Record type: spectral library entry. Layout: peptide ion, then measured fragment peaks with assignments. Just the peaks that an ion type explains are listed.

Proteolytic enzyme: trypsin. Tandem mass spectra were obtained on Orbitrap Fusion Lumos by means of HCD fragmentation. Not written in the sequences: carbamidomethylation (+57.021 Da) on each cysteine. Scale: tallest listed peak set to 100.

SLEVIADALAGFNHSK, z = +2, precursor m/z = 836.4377
> (102.06 m/z, 12) = E immonium
> (110.07 m/z, 21) = H immonium
> (120.08 m/z, 68) = F immonium
> (129.10 m/z, 47) = y(1)-H2O
> (130.09 m/z, 15) = y(1)-NH3
> (147.11 m/z, 26) = y(1)
> (157.13 m/z, 11) = int. IA-CO
> (173.13 m/z, 63) = a(2)
> (183.11 m/z, 16) = b(2)-H2O
> (185.13 m/z, 9) = int. IA
> (185.17 m/z, 17) = int. VI-CO
> (201.12 m/z, 87) = b(2)
> (213.16 m/z, 11) = int. VI
> (215.14 m/z, 19) = int. LE-CO
> (229.12 m/z, 26) = int. EV
> (242.15 m/z, 13) = int. LAG
> (243.13 m/z, 13) = int. LE
> (300.16 m/z, 14) = int. IAD
> (330.17 m/z, 100) = b(3)
> (371.20 m/z, 10) = y(3)
> (401.24 m/z, 11) = a(4)
> (411.23 m/z, 10) = b(4)-H2O
> (429.24 m/z, 55) = b(4)
> (485.25 m/z, 12) = y(4)
> (542.32 m/z, 9) = b(5)
> (689.34 m/z, 32) = y(6)
> (760.38 m/z, 34) = y(7)
> (873.46 m/z, 22) = y(8)
> (944.50 m/z, 25) = y(9)
> (1059.52 m/z, 34) = y(10)
> (1130.56 m/z, 61) = y(11)
> (1243.65 m/z, 34) = y(12)
Confidence: 0.99

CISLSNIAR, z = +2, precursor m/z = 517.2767
> (86.10 m/z, 100) = L/I immonium
> (133.04 m/z, 8) = a(1)
> (175.12 m/z, 12) = y(1)
> (246.13 m/z, 85) = a(2)
> (274.12 m/z, 13) = b(2)
> (343.14 m/z, 5) = b(3)-H2O
> (361.16 m/z, 7) = b(3)
> (560.32 m/z, 18) = y(5)
> (673.40 m/z, 9) = y(6)
> (760.43 m/z, 70) = y(7)
Confidence: 0.99

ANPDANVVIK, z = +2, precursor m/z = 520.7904
> (84.08 m/z, 4) = K-NH3 immonium
> (86.10 m/z, 8) = L/I immonium
> (129.10 m/z, 8) = y(1)-H2O
> (130.09 m/z, 6) = y(1)-NH3
> (147.11 m/z, 14) = y(1)
> (158.09 m/z, 6) = a(2)
> (169.06 m/z, 28) = b(2)-NH3
> (185.09 m/z, 4) = int. PD-CO
> (186.09 m/z, 31) = b(2)
> (213.09 m/z, 8) = int. PD
> (260.20 m/z, 8) = y(2)
> (284.13 m/z, 3) = int. PDA
> (285.16 m/z, 1) = int. ANV
> (313.19 m/z, 1) = int. NVV
> (359.27 m/z, 5) = y(3)
> (381.14 m/z, 2) = b(4)-NH3
> (384.23 m/z, 1) = int. ANVV
> (398.17 m/z, 4) = b(4)
> (400.18 m/z, 1) = int. DANV
> (419.25 m/z, 2) = y(8)-H2O 2+
> (428.25 m/z, 100) = y(8) 2+
> (458.34 m/z, 2) = y(4)
> (485.27 m/z, 1) = y(9) 2+
> (497.24 m/z, 9) = int. PDANV
> (512.28 m/z, 2) = prec-NH3 2+
> (572.38 m/z, 4) = y(5)
> (596.31 m/z, 9) = int. PDANVV
> (643.42 m/z, 12) = y(6)
> (665.29 m/z, 1) = b(7)-NH3
> (758.44 m/z, 14) = y(7)
> (855.50 m/z, 34) = y(8)
Confidence: 0.99